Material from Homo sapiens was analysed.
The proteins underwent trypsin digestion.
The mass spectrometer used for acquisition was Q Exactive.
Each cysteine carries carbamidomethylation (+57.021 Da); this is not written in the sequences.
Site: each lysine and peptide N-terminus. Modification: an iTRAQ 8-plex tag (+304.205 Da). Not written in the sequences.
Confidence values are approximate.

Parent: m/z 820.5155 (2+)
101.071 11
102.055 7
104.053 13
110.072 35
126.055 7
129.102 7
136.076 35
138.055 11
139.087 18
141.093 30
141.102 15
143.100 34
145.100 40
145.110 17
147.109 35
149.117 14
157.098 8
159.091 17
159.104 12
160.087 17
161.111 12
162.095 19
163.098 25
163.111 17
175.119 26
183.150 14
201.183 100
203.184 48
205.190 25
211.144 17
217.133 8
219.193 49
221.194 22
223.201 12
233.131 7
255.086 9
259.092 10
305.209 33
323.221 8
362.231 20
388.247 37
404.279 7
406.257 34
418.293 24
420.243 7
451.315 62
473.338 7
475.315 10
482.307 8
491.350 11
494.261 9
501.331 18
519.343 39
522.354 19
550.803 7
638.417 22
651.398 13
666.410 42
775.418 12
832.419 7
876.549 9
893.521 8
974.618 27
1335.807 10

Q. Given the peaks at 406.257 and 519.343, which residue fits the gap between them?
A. Spacing 113.086 -> leucine or isoleucine (L/I), residue mass 113.084.

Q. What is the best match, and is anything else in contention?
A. TLFPLIEAK
P(correct): 99%

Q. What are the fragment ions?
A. 102.055 imm(E), 305.209 tag ion, 406.257 b1, 451.315 y1, 491.350 a2, 501.331 b2-H2O, 519.343 b2, 522.354 y2, 638.417 a3, 651.398 y3, 666.410 b3, 876.549 b5, 974.618 y6

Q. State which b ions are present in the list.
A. b1, b2, b3 and b5.

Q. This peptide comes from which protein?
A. X-ray repair cross-complementing protein 5 (XRCC5, P13010), residues 535 to 543.